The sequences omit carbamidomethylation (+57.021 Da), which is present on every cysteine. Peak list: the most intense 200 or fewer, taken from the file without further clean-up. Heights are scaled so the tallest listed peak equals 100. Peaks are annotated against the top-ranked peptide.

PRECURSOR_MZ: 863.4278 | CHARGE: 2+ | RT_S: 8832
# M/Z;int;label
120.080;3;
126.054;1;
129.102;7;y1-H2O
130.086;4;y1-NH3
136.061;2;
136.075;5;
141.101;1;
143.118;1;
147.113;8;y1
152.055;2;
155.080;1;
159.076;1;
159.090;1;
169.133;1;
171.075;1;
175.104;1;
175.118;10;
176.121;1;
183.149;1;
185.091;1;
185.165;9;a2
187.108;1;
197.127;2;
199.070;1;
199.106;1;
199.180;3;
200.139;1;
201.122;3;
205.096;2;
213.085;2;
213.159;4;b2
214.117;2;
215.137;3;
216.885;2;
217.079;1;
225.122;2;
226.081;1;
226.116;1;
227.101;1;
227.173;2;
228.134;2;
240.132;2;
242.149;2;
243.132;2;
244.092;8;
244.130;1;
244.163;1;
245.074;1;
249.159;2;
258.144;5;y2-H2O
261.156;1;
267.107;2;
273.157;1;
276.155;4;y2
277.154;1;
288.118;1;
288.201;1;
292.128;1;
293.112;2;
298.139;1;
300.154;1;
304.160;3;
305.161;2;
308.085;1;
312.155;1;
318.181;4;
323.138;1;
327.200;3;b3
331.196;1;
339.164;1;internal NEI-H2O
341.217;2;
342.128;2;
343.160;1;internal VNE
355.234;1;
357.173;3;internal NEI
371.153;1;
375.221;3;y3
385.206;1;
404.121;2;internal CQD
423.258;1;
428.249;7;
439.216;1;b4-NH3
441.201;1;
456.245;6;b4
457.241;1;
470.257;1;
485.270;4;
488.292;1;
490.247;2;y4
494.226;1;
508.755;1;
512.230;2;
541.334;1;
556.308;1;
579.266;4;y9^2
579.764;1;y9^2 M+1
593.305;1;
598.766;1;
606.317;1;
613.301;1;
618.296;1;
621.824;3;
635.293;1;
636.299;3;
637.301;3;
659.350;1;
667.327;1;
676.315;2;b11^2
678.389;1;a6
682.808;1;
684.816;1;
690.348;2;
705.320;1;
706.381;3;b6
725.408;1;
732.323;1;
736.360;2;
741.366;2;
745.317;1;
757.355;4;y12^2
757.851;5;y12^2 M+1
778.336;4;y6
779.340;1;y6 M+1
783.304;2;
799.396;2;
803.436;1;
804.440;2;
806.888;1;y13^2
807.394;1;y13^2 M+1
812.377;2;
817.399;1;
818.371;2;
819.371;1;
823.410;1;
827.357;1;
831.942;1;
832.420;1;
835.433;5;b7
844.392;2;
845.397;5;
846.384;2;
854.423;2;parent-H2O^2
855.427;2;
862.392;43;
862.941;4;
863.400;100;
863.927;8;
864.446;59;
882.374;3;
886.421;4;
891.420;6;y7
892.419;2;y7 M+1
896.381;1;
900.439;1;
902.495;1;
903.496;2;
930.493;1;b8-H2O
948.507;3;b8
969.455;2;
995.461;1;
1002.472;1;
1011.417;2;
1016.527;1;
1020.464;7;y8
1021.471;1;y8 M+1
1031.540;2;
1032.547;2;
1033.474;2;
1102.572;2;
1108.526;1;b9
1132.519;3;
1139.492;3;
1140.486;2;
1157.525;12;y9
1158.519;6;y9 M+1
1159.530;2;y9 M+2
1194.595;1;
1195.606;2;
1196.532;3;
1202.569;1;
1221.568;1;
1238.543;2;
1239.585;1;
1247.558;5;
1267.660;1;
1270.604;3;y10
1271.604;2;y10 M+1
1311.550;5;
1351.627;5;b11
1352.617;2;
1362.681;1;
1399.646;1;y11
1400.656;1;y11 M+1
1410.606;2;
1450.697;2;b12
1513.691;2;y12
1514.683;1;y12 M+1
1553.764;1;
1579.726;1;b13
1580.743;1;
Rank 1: LVNEIHELCQDVEK, near certain
Molecular formula: C73H120N20O26S
Cleavages seen: 13 of 13
Order taken from the database: none
Likely also present: FGIVDYM(ox)SDQAGPPSK (2+, m/z 864.40): b2 205.096, b3 318.181, y3 331.196, y4 428.249, y5 485.270, y6 556.308, y8 799.396, y9 886.421, y12 1311.550

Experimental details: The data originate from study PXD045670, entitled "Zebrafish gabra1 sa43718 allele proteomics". The sample was taken from Danio rerio. Sample details: material: whole brain homogenate. Digested with trypsin. Measurements were performed with Q Exactive as the instrument.